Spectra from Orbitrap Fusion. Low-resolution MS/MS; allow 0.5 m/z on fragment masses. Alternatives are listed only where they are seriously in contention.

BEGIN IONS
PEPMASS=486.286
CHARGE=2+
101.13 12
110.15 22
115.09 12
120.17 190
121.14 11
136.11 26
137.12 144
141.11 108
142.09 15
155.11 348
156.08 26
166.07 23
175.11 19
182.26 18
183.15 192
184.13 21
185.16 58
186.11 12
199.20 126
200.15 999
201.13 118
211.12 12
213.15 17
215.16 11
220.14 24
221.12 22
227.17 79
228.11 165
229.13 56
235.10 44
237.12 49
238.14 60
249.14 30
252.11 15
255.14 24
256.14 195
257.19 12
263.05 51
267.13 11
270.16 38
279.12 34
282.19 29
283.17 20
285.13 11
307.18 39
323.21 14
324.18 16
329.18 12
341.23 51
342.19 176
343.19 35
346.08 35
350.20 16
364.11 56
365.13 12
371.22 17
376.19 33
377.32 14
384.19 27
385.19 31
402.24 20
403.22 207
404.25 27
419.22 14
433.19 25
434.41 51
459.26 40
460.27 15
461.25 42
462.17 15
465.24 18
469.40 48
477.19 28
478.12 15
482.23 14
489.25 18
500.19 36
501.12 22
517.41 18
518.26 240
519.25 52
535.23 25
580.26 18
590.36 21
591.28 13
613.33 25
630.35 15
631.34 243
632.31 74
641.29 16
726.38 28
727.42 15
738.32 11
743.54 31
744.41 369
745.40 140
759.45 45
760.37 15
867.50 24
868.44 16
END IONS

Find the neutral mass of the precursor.
970.557 Da [(m/z − 1.00728) × 2].

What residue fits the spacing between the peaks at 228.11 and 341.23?
A residue mass of 113.08, that of leucine or isoleucine (L/I), matches the observed gap of 113.12.

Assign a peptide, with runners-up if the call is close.
NILIDFTK[Label:13C(6)15N(2)]
Probability: 99%

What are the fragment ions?
y1: 155.11
y2: 256.14
y3: 403.22
y4: 518.26
y5: 631.34
y6: 744.41
b2: 228.11
b3: 341.23
y1-H2O: 137.12
y2-H2O: 238.14
y3-H2O: 385.19
y4-H2O: 500.19
y5-H2O: 613.33
y6-H2O: 726.38
a2: 200.15
F immonium: 120.17
y3 M+1: 404.25
y4 M+1: 519.25
y5 M+1: 632.31
y6 M+1: 745.40

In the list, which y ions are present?
y1, y2, y3, y4, y5 and y6.